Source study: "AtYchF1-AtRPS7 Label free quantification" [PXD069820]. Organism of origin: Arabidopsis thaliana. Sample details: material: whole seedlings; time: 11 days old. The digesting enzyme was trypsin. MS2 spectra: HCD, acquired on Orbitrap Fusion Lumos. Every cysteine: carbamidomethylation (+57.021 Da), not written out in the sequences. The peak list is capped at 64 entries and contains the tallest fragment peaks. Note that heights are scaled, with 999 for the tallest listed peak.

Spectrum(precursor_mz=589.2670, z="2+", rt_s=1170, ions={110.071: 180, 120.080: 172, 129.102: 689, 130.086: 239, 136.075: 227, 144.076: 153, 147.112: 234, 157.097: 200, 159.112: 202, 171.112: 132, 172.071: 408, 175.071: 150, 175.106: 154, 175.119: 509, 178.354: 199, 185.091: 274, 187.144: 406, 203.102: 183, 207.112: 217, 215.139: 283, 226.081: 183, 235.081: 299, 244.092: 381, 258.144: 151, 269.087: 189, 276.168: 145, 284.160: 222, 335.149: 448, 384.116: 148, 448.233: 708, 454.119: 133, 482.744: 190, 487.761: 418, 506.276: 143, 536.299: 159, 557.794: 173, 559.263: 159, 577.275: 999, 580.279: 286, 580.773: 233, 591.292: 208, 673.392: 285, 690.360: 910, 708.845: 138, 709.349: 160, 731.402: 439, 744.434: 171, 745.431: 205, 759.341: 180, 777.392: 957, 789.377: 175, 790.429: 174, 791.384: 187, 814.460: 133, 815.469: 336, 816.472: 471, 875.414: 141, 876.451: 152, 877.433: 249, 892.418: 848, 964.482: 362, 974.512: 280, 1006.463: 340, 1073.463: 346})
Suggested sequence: NGNDSLEICR - 99%
Precursor mass error: +0.1 ppm
Precursor neutral mass: 1176.519 Da
Order not shown by the fragments: N1-G2
What each peak is:
144.076	a2
172.071	b2
175.119	y1
269.087	b3-17
335.149	y2
384.116	b4-17
448.233	y3
559.263	y4-18
577.275	y4
690.360	y5
777.392	y6
892.418	y7
1006.463	y8